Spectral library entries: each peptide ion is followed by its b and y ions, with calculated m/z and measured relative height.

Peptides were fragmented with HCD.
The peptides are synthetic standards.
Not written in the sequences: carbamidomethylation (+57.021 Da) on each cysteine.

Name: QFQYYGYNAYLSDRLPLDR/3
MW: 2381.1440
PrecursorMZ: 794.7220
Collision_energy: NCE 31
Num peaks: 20
175.119 39 y1
276.134 21 b2
290.146 1 y2
385.238 12 y6^2+
404.193 15 b3
486.267 1 y8^2+
500.283 8 y4
542.809 3 y9^2+
613.367 3 y5
624.341 6 y10^2+
659.859 12 y11^2+
716.881 14 y12^2+
769.468 4 y6
798.412 18 y13^2+
826.923 100 y14^2+
908.455 87 y15^2+
989.987 76 y16^2+
1047.010 4 b17^2+
1054.016 44 y17^2+
1127.550 5 y18^2+

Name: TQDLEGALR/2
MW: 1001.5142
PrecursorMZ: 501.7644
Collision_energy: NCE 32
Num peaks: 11
175.119 11 y1
230.114 32 b2
288.203 3 y2
345.140 21 b3
359.240 2 y3
416.262 37 y4
458.225 2 b4
545.304 34 y5
658.388 32 y6
773.415 100 y7
901.474 3 y8

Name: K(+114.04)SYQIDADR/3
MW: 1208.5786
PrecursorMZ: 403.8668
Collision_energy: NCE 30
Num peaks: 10
175.119 49 y1
181.095 4 y3^2+
290.146 10 y2
330.177 18 b2
361.183 55 y3
476.210 100 y4
493.241 22 b3
589.294 37 y5
621.299 25 b4
717.353 7 y6

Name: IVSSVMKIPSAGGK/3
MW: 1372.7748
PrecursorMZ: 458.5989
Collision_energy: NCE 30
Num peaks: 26
131.081 2 y3^2+
147.113 23 y1
204.134 6 y2
213.160 27 b2
258.642 9 y6^2+
261.156 12 y3
300.192 2 b3
332.193 8 y4
373.217 4 b7^2+
379.232 6 y8^2+
387.224 2 b4
419.225 11 y5
444.752 10 y9^2+
494.286 12 y10^2+
516.278 100 y6
537.802 14 y11^2+
557.320 2 b11^2+
581.318 85 y12^2+
629.362 45 y7
630.853 35 y13^2+
745.428 7 b7
757.457 30 y8
858.512 2 b8
888.497 32 y9
987.566 5 y10
1074.598 3 y11

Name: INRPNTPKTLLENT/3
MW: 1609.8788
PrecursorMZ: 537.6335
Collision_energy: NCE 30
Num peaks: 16
120.066 95 y1
228.134 5 b2
234.108 41 y2
348.693 17 b6^2+
384.235 52 b3
461.267 14 b8^2+
511.791 31 b9^2+
568.333 94 b10^2+
595.331 31 b5
624.875 71 b11^2+
689.396 99 b12^2+
696.379 100 b6
746.418 63 b13^2+
749.405 7 y13^2+
921.526 17 b8
1022.574 6 b9

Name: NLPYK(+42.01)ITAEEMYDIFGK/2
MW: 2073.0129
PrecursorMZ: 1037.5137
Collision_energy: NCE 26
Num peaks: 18
147.113 3 y1
204.134 3 y2
228.134 4 b2
325.187 4 b3
351.203 14 y3
464.287 4 y4
658.356 7 b5
742.377 3 y6
771.440 8 b6
923.950 100 y15^2+
980.492 4 y16^2+
1002.460 10 y8
1131.503 12 y9
1202.540 17 y10
1303.588 38 y11
1416.672 24 y12
1586.777 4 y13
1846.893 4 y15